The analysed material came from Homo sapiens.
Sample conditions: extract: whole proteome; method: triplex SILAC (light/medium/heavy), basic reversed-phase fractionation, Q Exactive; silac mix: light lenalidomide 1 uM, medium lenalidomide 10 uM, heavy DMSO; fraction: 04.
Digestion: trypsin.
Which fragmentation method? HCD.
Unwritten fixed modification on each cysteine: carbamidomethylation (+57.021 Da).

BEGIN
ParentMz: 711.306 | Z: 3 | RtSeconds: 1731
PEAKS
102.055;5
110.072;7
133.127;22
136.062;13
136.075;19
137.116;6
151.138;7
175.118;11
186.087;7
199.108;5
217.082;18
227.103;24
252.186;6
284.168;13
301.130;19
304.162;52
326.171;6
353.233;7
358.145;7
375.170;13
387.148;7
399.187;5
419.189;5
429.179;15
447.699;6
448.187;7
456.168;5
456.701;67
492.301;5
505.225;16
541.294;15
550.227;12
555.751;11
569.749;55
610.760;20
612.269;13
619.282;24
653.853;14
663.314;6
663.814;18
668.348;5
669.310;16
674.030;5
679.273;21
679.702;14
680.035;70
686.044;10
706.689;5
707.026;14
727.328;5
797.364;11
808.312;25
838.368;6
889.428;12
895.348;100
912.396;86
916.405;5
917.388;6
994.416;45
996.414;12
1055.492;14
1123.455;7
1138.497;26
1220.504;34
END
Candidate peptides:
* YHRPDQDPEVSEEMDER 99%
Mods: none
Molecular formula: C87H130N26O35S
Backbone bonds with an ion: 13 of 16
Source protein: Centrosome and spindle pole-associated protein 1 (CSPP1, Q1MSJ5)
Position in protein: 317-333
Taxon: Homo sapiens
Order not fixed by the main ion series: Y1-H2, R3-D5
Ion assignments: 895.348 is y7; 912.396 is b7; 456.701 is b7 2+; 569.749 is b9 2+; 304.162 is y2; 994.416 is y8; 1220.504 is y10; 1138.497 is b9; 808.312 is y6; 227.103 is PE internal; 619.282 is b10 2+; 679.273 is y5; 610.760 is y10 2+; 136.075 is Imm-Y; 301.130 is b2; 217.082 is SE internal; 669.310 is b5; 505.225 is b8 2+; 550.227 is y4; 797.364 is b6; 175.118 is y1; 1123.455 is y9; 110.072 is Imm-H; 448.187 is b7-NH3 2+; 326.171 is PEV internal; 447.699 is b7-H2O 2+; 419.189 is y3; 199.108 is PE-CO internal; 916.405 is y15 2+; 399.187 is b6 2+; 102.055 is Imm-E; 727.328 is b12 2+